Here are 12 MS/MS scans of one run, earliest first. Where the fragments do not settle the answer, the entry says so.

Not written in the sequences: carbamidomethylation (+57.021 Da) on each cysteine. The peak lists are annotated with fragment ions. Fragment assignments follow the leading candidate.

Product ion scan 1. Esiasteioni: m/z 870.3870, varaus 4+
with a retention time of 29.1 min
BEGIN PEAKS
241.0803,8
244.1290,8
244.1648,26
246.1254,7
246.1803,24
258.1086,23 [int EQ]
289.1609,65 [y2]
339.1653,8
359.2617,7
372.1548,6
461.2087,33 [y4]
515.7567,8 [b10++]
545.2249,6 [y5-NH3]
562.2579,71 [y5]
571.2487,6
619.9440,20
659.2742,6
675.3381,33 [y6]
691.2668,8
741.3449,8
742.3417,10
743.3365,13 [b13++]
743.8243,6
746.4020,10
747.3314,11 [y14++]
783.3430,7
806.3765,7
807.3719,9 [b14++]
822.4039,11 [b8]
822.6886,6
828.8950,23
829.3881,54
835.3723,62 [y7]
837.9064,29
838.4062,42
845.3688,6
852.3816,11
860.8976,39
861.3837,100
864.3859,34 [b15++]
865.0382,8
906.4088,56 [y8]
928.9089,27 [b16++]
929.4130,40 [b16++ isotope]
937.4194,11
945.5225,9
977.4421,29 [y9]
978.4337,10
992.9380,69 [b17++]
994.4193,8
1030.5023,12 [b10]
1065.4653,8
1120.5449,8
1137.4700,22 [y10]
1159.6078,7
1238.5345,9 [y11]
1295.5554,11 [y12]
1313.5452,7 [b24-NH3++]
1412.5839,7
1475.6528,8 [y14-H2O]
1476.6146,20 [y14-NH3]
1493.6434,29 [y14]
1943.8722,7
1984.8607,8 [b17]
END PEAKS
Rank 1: KAAEAHVDAHYYEQNEQPTGTCAACITGDNR selected as M+1 [0.90]
Calculated monoisotopic mass: 3476.5110 Da
Source protein: Adenosine kinase (ADK, P55263)
Order not fixed by the main ion series: K1-D8, A9-H10, Y11-E13, P18-T19, G28-D29, N30-R31

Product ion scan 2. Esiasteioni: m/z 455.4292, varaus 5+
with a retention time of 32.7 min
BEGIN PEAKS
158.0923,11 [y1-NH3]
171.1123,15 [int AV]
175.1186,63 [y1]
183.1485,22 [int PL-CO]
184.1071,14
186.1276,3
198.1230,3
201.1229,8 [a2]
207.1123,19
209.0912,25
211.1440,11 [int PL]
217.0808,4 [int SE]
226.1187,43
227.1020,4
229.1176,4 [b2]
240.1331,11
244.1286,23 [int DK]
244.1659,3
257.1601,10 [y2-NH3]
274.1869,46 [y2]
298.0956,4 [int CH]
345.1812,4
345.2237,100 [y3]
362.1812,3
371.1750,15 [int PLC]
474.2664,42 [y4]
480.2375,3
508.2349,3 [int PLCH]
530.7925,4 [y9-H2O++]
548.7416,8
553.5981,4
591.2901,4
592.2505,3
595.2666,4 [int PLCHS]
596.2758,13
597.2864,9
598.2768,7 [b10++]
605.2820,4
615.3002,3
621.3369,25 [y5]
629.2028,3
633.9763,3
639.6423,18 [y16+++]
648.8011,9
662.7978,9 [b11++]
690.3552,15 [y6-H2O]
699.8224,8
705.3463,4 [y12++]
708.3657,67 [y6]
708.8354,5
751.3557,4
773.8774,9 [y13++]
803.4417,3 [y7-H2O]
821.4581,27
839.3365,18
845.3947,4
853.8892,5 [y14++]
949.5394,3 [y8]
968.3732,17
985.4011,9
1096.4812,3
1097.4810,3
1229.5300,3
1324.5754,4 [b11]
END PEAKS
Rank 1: IDKPLCHSEDEKLSFEAVR [0.99]
Calculated monoisotopic mass: 2272.1158 Da
Source protein: Stromal interaction molecule 1 (STIM1, Q13586)
Order not fixed by the main ion series: I1-D2, P4-L5, S8-D10, K12-L13

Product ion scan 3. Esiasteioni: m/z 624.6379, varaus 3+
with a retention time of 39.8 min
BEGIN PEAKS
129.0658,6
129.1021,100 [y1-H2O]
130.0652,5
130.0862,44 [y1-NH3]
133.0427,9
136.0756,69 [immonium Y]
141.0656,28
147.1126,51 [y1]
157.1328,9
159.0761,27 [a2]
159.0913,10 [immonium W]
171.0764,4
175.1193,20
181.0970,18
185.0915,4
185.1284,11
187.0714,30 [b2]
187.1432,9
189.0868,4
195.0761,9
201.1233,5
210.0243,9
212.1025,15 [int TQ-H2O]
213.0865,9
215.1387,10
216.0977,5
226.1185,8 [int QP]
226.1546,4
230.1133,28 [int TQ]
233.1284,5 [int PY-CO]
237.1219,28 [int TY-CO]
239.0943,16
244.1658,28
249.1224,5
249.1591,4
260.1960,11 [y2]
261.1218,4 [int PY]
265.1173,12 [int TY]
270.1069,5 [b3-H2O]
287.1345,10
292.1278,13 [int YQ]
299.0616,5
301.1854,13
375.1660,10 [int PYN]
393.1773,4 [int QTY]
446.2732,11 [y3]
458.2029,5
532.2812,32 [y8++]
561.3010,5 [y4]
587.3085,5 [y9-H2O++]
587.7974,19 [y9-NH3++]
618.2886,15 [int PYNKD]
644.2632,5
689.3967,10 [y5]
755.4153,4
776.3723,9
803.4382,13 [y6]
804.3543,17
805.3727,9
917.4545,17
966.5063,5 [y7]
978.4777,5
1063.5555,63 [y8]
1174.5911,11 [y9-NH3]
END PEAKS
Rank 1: ADTQTYQPYNKDWIK selected as M+1 [0.90]
Calculated monoisotopic mass: 1869.8897 Da
Source protein: Enhancer of rudimentary homolog (ERH, P84090)
Order not fixed by the main ion series: A1-D2, T3-Q7

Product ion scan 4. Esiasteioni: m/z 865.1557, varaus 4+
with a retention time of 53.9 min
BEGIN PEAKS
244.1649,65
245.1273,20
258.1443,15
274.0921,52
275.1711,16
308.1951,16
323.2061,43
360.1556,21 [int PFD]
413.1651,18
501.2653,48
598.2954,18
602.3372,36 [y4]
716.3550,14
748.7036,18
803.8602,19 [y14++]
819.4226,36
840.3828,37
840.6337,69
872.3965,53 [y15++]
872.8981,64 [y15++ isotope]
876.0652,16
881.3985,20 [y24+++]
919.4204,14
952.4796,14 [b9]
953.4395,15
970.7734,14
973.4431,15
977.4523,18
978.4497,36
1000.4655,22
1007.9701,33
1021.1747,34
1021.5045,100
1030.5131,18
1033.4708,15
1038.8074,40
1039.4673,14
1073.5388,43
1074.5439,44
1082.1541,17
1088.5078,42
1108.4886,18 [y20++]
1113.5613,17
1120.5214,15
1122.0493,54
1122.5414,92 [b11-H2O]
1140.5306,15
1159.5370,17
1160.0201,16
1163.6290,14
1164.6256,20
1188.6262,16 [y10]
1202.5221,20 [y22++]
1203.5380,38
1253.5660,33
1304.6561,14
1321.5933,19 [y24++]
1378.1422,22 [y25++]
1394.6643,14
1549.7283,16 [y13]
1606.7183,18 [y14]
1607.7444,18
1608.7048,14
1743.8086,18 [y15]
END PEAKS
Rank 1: VPFDAATLHTSTAMAAQHGMDDDGTGQKQIWR selected as M+1 [0.85]
Calculated monoisotopic mass: 3455.5987 Da
Source protein: Gelsolin (GSN, P06396)
Order not fixed by the main ion series: V1-T7, S11-T12, A13-Q17, M20-D22, D23-K28, Q29-R32

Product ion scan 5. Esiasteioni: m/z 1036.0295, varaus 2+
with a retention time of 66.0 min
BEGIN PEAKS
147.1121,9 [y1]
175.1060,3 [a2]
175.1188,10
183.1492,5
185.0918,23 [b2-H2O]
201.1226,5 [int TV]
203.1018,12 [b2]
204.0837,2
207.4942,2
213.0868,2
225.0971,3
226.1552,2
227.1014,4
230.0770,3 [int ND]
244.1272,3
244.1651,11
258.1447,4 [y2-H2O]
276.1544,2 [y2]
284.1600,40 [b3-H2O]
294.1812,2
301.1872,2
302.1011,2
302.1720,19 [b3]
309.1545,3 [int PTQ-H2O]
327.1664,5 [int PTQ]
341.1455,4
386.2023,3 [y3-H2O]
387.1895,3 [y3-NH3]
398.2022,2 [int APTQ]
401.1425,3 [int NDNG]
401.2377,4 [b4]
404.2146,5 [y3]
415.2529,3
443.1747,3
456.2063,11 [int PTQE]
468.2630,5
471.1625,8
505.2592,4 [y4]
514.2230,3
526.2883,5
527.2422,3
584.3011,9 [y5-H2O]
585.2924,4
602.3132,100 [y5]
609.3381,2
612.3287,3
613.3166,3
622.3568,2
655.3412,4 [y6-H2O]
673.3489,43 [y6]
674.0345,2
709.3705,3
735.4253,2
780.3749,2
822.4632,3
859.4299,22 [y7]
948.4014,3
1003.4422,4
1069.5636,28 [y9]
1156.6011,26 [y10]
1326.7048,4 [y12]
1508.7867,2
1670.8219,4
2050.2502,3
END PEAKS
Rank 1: TTVVNDNGLSPIWAPTQEK selected as M+1 [0.55]; alternatively TTVVN(+0.98)DNGLSPIWAPTQEK [0.25]; alternatively TTVVNDN(+0.98)GLSPIWAPTQEK [0.05]
Source protein: 1-phosphatidylinositol 4,5-bisphosphate phosphodiesterase gamma-2 (PLCG2, P16885)

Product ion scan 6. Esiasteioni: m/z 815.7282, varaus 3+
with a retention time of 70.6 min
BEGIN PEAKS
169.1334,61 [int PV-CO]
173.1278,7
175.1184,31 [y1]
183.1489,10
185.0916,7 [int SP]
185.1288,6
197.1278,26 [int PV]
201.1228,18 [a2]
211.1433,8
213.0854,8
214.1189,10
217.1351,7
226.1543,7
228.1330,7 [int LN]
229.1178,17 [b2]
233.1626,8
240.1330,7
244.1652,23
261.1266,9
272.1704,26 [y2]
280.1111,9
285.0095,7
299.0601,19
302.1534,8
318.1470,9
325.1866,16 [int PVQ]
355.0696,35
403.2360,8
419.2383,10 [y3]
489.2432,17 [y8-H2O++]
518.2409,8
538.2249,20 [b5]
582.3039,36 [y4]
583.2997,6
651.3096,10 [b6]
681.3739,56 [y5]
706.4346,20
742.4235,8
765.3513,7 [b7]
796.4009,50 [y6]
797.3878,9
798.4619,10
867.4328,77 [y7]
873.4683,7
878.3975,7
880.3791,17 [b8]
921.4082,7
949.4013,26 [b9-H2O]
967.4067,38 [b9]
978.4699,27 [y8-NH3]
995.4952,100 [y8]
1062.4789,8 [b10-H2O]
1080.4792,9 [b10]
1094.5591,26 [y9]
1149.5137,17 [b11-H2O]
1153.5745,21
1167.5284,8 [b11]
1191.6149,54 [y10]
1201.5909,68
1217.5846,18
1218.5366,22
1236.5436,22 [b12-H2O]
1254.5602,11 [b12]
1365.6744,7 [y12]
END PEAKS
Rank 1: LDDGHLNN(+0.98)SLSSPVQADVYFPR [0.90]; alternatively LDDGHLN(+0.98)NSLSSPVQADVYFPR [0.05]
The doubt is over which residue is modified.
Calculated monoisotopic mass: 2444.1608 Da
Source protein: Galectin-related protein (LGALSL, Q3ZCW2)
Order not fixed by the main ion series: L1-D2, D3-H5

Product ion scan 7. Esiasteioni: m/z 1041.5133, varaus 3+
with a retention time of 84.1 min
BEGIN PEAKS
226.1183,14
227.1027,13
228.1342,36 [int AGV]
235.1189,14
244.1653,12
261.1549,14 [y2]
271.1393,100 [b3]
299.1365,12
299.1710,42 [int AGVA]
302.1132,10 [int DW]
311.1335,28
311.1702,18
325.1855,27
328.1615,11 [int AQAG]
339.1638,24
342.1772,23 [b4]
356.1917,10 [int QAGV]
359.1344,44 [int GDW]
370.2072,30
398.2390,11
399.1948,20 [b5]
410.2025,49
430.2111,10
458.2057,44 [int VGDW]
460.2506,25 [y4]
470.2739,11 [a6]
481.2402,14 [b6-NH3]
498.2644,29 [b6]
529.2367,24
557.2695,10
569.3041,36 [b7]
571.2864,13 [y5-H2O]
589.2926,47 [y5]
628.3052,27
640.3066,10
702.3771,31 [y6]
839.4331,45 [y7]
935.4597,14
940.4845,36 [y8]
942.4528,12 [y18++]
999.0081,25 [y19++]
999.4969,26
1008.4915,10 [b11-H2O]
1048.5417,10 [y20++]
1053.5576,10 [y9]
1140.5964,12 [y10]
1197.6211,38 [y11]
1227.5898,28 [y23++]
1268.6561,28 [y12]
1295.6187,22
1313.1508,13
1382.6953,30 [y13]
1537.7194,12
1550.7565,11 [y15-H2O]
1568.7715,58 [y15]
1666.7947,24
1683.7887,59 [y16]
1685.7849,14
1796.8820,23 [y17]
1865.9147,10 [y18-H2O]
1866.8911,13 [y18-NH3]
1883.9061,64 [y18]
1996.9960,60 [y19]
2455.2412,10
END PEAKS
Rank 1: AAQAGVAVGDWVLSIDGENAGSLTHIEAQNK selected as M+1 [0.90]
Calculated monoisotopic mass: 3120.5476 Da
Source protein: PDZ and LIM domain protein 7 (PDLIM7, Q9NR12)
Order not fixed by the main ion series: A1-Q3, G9-W11, G17-E18, A28-Q29, N30-K31

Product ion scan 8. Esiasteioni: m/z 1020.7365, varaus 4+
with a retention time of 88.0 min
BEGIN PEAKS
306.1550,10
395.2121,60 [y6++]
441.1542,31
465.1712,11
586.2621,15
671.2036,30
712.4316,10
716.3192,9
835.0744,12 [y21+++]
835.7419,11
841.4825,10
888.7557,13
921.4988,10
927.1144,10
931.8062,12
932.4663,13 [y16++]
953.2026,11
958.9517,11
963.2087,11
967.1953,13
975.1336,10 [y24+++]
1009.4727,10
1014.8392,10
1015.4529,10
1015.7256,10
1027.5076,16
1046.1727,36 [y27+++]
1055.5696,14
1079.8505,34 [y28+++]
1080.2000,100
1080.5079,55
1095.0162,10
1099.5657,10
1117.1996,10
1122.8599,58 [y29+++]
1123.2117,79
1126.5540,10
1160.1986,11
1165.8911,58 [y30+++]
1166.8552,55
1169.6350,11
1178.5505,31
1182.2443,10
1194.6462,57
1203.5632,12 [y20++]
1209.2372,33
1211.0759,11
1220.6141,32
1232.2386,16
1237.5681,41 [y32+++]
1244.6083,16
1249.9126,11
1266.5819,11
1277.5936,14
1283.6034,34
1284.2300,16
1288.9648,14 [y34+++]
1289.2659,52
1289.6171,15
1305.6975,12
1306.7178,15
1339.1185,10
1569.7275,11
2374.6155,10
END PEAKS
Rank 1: TLGPSQEETGGVFLCPWRAEGGQCPSLLFDLRDETR selected as M+1 [0.70]; alternatively TLGPSQ(+0.98)EETGGVFLCPWRAEGGQCPSLLFDLRDETR [0.15]
The extra dalton could be deamidation or an isotope peak.
Source protein: Integrin alpha-IIb (ITGA2B, P08514)

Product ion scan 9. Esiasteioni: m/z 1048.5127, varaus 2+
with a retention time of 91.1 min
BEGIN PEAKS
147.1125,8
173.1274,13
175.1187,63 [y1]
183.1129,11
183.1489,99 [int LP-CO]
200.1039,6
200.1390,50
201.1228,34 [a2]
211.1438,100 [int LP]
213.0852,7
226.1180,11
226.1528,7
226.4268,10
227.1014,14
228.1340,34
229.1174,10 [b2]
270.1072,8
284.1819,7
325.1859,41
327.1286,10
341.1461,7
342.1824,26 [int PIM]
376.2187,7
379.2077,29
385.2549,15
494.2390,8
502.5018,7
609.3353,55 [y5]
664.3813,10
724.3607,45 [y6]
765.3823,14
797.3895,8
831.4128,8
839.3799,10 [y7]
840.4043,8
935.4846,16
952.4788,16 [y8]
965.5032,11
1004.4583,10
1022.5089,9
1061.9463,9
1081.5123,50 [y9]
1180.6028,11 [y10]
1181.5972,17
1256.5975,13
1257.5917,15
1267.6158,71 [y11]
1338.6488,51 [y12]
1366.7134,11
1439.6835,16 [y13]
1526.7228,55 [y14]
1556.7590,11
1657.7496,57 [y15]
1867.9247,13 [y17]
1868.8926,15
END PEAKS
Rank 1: N(+0.98)LPIMSTASVEIDDALYSR [0.50]; alternatively NLPIMSTASVEIDDALYSR selected as M+1 [0.50]
The extra dalton could be deamidation or an isotope peak.
Source protein: Ubiquitin-like modifier-activating enzyme 6 (UBA6, A0AVT1)

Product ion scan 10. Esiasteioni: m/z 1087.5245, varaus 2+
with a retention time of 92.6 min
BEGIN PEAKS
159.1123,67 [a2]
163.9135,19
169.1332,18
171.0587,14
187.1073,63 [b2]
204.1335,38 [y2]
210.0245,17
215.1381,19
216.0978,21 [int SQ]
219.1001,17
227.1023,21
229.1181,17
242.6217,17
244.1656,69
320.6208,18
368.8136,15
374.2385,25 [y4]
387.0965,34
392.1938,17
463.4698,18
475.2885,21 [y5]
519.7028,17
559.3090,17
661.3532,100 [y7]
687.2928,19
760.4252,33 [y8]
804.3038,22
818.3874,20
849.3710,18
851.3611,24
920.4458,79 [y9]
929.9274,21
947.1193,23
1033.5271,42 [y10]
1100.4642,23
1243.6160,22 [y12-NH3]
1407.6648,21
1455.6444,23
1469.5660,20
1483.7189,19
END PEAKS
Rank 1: SVSQGFCFNILCVGETGLGK selected as M+1 [0.90]
Calculated monoisotopic mass: 2172.0344 Da
Source protein: Septin-6 (SEPTIN6, Q14141)
Order not fixed by the main ion series: S1-V2, S3-I10, G14-E15, G17-L18, G19-K20

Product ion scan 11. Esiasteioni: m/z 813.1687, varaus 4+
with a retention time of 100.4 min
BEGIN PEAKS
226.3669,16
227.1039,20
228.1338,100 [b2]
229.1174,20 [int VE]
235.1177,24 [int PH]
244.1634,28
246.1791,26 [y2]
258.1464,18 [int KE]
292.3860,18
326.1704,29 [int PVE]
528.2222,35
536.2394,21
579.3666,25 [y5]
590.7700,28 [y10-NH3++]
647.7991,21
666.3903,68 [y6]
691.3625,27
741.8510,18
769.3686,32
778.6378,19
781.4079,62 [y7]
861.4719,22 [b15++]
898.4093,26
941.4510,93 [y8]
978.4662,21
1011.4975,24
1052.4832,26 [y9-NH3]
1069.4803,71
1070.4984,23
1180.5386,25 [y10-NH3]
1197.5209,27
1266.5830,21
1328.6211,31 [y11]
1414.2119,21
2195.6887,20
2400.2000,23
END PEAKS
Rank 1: QVPVESDLQEIIKEISIMQQCDSPHVVK [0.90]
Calculated monoisotopic mass: 3248.6421 Da
Source protein: Serine/threonine-protein kinase 4 (STK4, Q13043)
Order not fixed by the main ion series: Q1-V2, P3-I15, S16-I17, M18-Q20, P24-V26, V27-K28

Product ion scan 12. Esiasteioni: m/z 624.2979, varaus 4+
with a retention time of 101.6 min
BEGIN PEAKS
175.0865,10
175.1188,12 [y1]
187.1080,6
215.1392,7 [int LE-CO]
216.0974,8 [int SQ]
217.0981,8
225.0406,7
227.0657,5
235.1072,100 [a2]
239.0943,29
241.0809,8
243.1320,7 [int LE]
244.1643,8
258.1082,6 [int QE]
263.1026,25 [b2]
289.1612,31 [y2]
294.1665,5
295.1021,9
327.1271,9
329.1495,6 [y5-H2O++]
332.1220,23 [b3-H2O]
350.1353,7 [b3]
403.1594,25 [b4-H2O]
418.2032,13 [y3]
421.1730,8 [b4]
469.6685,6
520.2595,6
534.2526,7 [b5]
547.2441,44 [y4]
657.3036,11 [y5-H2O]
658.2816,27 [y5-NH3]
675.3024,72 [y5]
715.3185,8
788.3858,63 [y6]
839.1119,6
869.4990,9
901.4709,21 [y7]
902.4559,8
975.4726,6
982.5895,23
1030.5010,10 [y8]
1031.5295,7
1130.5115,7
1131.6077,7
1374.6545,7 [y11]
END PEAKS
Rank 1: DFSALESQLQDTQELLQEENR selected as M+1 [0.90]
Calculated monoisotopic mass: 2492.1667 Da
Source protein: Myosin-9 (MYH9, P35579)
Order not fixed by the main ion series: D1-F2, E6-Q10, D11-Q13

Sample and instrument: The sample originates from Homo sapiens. Peptides were produced with trypsin as the protease. Ions fragmented via HCD.